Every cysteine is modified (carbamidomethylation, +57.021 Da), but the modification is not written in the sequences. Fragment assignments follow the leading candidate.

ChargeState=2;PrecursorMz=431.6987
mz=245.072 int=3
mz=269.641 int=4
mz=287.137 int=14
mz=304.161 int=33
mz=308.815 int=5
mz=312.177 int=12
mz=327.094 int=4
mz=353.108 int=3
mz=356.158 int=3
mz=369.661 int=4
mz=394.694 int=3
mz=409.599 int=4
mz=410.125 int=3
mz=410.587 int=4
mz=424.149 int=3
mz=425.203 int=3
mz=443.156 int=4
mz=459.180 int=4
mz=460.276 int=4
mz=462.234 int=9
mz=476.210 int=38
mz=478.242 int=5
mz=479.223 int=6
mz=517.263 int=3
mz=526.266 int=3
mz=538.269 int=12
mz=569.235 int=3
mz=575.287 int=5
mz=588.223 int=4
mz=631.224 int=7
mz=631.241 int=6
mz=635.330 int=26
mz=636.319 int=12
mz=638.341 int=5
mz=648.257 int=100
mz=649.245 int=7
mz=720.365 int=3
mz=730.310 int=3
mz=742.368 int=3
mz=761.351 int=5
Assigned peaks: 648.257 = y6, 476.210 = y4, 304.161 = y2, 287.137 = y2-NH3, 631.224 = y6-NH3, 761.351 = y7, 459.180 = y4-NH3
Matches:
#1 TIGDGDER (99%)
Modifications: none
Theoretical neutral mass: 861.3828 Da
Share of listed intensity explained: 53%
Backbone bonds with an ion: 4 of 7
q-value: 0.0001
Protein: MarR-family transcriptional regulator (CCNA_01271, A0A0H3C6Y2)
Organism: Caulobacter vibrioides

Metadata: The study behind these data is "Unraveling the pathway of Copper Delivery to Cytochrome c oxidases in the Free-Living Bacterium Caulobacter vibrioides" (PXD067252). The sample was taken from Caulobacter vibrioides NA1000. Sample details: strain: NA1000; material: whole cells. The proteins had been digested by trypsin. Which instrument? timsTOF Pro.